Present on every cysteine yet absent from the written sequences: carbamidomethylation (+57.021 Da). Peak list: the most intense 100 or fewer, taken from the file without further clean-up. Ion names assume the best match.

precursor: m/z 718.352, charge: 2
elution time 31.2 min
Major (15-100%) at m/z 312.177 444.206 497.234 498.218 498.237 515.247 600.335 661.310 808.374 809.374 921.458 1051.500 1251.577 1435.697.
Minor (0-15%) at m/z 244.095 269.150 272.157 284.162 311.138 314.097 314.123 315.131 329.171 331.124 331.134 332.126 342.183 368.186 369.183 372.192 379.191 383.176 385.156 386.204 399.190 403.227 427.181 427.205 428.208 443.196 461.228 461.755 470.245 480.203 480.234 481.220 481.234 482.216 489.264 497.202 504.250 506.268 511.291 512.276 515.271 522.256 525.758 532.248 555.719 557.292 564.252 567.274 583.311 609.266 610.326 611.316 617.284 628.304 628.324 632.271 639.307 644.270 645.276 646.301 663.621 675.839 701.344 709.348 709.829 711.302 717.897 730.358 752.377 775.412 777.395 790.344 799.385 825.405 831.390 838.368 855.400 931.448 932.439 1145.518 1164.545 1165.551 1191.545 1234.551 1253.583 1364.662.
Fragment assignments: y2 312.177, y3 427.205, y5 661.310, y6 808.374, y7 921.458, y7^2 461.228, y8^2 525.758, y9 1164.545, y10 1251.577, y11 1364.662, b3 272.157, b4 386.204, b5 515.247, b6 628.324, y4-H2O 480.234, y4-NH3 481.220, y5-NH3 644.270, y10-NH3 1234.551, y10-H2O^2 617.284, b4-NH3 369.183, b5-H2O 497.234, b5-NH3 498.218, b6-H2O 610.326, a6 600.335, p-H2O^2 709.348, p-NH3^2 709.829, p 1435.697, internal-NE 244.095, internal-FY 311.138, internal-SNE 331.124, internal-ISNE 444.206, internal-FYAD 497.202, internal-SNE 13C 332.126, y6 13C 809.374, y9 13C 1165.551
Best hit: AISNELFYADHR - very high
Modified residues: none
Elemental formula: C64H94N18O20
Calculated monoisotopic mass: 1434.6892 Da
Share of listed intensity explained: 67%
Bond coverage: 9 of 11
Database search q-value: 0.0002
Source protein: DUF4198 domain-containing protein (CCNA_03157, A0A0H3CE32)
Protein positions: 53-64

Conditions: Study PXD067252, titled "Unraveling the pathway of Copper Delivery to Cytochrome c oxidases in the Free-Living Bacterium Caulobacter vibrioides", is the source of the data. Sample from Caulobacter vibrioides NA1000. The sample: strain: NA1000; material: whole cells. The peptides come from proteins digested with trypsin. The experiment used timsTOF Pro as its mass spectrometer.